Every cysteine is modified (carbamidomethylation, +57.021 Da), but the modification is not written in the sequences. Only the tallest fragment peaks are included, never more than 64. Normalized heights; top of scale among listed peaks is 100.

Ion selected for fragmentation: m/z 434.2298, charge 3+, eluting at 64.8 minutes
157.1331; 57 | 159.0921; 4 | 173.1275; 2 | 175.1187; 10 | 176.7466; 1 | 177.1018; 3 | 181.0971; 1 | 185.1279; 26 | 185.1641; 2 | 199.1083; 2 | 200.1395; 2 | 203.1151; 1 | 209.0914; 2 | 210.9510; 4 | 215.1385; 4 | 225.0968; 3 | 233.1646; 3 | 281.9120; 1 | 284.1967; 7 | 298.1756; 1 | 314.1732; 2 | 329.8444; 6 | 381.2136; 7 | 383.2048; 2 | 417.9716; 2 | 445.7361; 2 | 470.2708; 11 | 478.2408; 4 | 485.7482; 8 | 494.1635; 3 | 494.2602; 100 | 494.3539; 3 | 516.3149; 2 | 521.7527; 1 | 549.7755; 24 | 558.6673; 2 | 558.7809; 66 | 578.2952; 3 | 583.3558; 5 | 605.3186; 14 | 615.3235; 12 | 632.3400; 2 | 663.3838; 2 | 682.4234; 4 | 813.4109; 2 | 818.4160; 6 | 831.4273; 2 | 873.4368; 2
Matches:
1) ALEPERPFWR [very high]
Mods: none | Chemical formula: C61H89N17O15 | Theoretical neutral mass: 1299.6724 Da | Mass error: -3.7 ppm | Intensity explained: 78% | Cleavages seen: 7 of 9 | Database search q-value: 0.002 | Neutral mass: 1299.668 Da | Order taken from the database: P7-W9
Assigned peaks: 157.1331 (a2), 159.0921 (immonium W), 175.1187 (y1), 185.1279 (b2), 314.1732 (b3), 329.8444 (y7 3+), 381.2136 (y5 2+), 383.2048 (int PER), 445.7361 (y6 2+), 485.7482 (y7-NH3 2+), 494.2602 (y7 2+), 549.7755 (y8-H2O 2+), 558.7809 (y8 2+), 605.3186 (y4), 615.3235 (y9 2+), 873.4368 (y6-NH3)

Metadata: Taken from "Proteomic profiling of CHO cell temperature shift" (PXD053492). The sample was taken from Cricetulus griseus. Conditions of this sample: strain: CHO-K1 (monoclonal antibody producing); material: cells; medium: SFM-II; treatment: temperature shift to 31 °C. Enzyme used for proteolysis: trypsin. The instrument was Orbitrap Eclipse, and the fragmentation method was HCD.